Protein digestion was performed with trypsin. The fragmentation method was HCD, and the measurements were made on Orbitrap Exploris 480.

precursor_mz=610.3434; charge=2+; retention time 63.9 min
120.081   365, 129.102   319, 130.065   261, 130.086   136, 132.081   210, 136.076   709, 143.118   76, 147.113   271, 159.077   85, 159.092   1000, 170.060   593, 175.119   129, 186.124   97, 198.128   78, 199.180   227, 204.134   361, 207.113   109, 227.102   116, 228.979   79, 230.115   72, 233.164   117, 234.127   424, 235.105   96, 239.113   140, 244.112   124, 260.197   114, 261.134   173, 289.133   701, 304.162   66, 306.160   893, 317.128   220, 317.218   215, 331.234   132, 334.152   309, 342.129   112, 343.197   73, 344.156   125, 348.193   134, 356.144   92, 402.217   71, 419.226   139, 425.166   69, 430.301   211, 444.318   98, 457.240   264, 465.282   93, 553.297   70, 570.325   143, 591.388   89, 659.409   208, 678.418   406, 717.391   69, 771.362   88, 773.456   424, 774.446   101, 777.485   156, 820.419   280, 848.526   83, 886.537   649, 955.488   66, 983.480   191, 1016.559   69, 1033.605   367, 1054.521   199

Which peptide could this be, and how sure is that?
* WFINTQLLGK - 0.99

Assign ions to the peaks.
mz,ion
120.081,imm(F)
129.102,y1-H2O
130.086,y1-NH3
147.113,y1
159.092,imm(W)
186.124,y2-H2O
204.134,y2
306.160,a2
317.218,y3
334.152,b2
343.197,internal-TQL
344.156,internal-NTQ
430.301,y4
457.240,internal-INTQ
659.409,y6
773.456,y7
886.537,y8
1016.559,b8
1033.605,y9
Probably co-isolated: IITHPEEYAVSFLALK, charge 3, m/z 611.00; its peaks: y2 260.197, y3 331.234, y4 444.318, b4 465.282, y5 591.388, y6 678.418, y7 777.485, b7 820.419, y8 848.526, b8 983.480, b9 1054.521